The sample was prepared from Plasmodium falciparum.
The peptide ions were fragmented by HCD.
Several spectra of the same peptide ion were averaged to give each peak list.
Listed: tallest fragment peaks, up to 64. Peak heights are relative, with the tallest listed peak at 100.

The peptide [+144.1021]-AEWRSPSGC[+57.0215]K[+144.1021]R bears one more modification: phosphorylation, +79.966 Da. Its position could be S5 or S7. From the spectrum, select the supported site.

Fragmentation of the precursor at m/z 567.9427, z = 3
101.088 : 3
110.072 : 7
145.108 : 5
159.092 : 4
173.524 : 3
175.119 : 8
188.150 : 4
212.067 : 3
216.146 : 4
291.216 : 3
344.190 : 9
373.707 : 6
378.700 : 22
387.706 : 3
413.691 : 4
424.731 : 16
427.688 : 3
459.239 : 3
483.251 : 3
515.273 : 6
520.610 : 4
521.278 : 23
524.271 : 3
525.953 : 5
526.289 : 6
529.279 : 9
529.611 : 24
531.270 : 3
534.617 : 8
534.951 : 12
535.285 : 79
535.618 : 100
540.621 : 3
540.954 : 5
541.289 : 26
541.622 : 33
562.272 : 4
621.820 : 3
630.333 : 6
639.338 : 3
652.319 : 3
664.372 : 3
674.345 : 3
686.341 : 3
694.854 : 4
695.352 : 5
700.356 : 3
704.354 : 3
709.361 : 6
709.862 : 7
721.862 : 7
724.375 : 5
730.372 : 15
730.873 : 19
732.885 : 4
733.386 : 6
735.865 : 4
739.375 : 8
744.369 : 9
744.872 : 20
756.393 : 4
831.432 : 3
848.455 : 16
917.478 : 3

The location is S5: [+144.1021]-AEWRS[+79.9663]PSGC[+57.0215]K[+144.1021]R. Judged by y6^2 at 424.731, b5^2 at 427.688 and y6 at 848.455, the fit is to S5 and not to S7.

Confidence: confident
Peak annotations:
175.119 → y1
664.372 → y4
848.455 → y6
424.731 → y6^2
216.146 → b1
531.270 → b3
344.190 → b4^2
427.688 → b5^2
733.386 → y5-H2O
831.432 → y6-NH3
917.478 → y7-H3PO4
459.239 → y7-H3PO4^2
630.333 → y9-H3PO4^2
694.854 → y10-H3PO4^2
756.393 → b5-H3PO4
378.700 → b5-H3PO4^2
188.150 → a1
535.285 → parent-H3PO4^3
562.272 → parent-NH3^3
674.345 → PSGC[+57.0215]K[+144.1021] internal
159.092 → imm W
145.108 → whole tag
535.618 → parent-H3PO4^3 iso1
695.352 → y10-H3PO4^2 iso1